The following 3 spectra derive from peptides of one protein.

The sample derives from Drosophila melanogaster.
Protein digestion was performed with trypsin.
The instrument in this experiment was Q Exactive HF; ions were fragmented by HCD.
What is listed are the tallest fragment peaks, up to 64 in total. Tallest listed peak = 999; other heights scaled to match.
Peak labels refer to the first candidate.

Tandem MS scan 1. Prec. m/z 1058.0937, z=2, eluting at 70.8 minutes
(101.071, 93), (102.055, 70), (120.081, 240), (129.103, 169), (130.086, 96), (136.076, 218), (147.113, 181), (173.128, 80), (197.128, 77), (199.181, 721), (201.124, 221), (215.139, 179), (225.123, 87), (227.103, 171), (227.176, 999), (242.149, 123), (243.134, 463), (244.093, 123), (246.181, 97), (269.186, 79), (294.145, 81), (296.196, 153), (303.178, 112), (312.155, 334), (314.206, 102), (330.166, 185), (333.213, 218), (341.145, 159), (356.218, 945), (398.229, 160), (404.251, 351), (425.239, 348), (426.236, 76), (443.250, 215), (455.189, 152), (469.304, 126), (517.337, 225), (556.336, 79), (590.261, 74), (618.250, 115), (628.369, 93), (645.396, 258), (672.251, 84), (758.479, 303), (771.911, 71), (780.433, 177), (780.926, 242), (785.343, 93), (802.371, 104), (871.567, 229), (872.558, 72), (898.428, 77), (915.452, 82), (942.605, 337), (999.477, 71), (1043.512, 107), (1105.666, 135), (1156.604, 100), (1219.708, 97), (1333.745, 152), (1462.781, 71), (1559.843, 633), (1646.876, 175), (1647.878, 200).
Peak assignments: y1 (147.113), y2 (246.181), y3 (333.213), y4 (404.251), y5 (517.337), y6 (645.396), y7 (758.479), y8 (871.567), y9 (942.605), y10 (1105.666), y11 (1219.708), y12 (1333.745), y13 (1462.781), y14 (1559.843), y14++ (780.433), y15 (1646.876), b2 (227.176), b3 (356.218), b4 (469.304), b5 (556.336), y1-H2O (129.103), y1-NH3 (130.086), y6-NH3 (628.369), y14-NH3++ (771.911), a2 (199.181), internal LS-CO (173.128), internal LS (201.124), internal LE-CO (215.139), internal LE-H2O (225.123), internal PE (227.103), internal LQ (242.149), internal LE (243.134), internal EN (244.093), internal ELS-H2O (312.155), internal ELS (330.166), internal PEN (341.145), internal LELS (443.250), internal PENN (455.189), internal PENNY (618.250), immonium Q (101.071), immonium E (102.055), immonium Y (136.076), y15 isotope (1647.878)
Proposed sequence: ILELSPENNYALLQIASVK (confidence 0.99)

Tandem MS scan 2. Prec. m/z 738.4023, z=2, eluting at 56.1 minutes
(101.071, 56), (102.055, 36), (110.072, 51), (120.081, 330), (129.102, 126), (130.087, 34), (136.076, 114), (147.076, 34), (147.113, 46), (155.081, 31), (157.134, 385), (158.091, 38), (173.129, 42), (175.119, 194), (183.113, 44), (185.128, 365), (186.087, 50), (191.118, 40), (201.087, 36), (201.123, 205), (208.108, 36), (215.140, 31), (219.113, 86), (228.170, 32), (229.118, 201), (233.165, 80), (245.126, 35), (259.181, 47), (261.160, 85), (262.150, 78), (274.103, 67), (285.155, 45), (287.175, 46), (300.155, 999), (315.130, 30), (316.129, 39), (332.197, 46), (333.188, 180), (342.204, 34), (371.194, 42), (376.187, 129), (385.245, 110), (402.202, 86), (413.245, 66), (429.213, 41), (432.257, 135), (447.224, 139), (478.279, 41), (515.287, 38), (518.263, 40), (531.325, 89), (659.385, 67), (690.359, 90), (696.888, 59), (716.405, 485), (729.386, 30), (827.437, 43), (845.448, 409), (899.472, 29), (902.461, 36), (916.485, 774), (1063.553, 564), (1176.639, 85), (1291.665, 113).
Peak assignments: y1 (175.119), y2 (262.150), y3 (333.188), y4 (432.257), y5 (531.325), y6 (659.385), y7 (716.405), y8 (845.448), y9 (916.485), y10 (1063.553), y11 (1176.639), y12 (1291.665), b2 (185.128), b3 (300.155), y1-NH3 (158.091), y2-NH3 (245.126), y8-H2O (827.437), a2 (157.134), precursor-H2O++ (729.386), internal GQ (186.087), internal FA-CO (191.118), internal AE (201.087), internal LD-CO (201.123), internal FA (219.113), internal LD (229.118), internal LF-CO (233.165), internal LF (261.160), internal GQV (285.155), internal EGQ (315.130), internal LFA (332.197), internal LDL (342.204), internal DLF (376.187), internal DLFA (447.224), immonium Q (101.071), immonium E (102.055), immonium F (120.081)
Proposed sequence: ALDLFAEGQVVASR (confidence 0.99)

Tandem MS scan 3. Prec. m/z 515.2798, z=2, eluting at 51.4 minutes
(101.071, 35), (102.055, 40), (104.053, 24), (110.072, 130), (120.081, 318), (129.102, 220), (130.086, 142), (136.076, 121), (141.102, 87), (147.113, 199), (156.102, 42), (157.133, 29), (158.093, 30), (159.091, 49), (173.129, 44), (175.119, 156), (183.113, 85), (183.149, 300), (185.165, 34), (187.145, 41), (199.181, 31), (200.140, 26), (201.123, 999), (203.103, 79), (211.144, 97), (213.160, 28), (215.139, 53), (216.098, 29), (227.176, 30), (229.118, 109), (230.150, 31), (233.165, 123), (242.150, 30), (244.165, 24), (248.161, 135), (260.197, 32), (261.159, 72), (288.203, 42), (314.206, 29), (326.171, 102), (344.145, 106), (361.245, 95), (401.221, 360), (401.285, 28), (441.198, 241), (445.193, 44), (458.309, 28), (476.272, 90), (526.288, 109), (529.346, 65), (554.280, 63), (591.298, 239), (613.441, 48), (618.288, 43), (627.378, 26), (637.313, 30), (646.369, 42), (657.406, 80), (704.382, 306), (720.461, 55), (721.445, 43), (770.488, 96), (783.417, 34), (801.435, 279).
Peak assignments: y1 (147.113), y2 (248.161), y3 (361.245), y4 (476.272), y5 (591.298), y6 (704.382), y7 (801.435), y7++ (401.221), b2 (229.118), b3 (326.171), b5 (554.280), y1-H2O (129.102), y1-NH3 (130.086), y2-H2O (230.150), y7-H2O (783.417), a2 (201.123), a5 (526.288), internal LP-CO (183.149), internal LT-CO (187.145), internal LP (211.144), internal LT (215.139), internal LDD (344.145), internal PLDD (441.198), internal DDLT (445.193)
Proposed sequence: DLPLDDLTK (confidence 0.99)

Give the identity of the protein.
LP07472p (SKI3, Q6NNB2).

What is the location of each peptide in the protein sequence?
ALDLFAEGQVVASR (270-283), DLPLDDLTK (378-386), ILELSPENNYALLQIASVK (571-589).

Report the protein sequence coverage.
Out of 1233 residues, 42; that is 3%.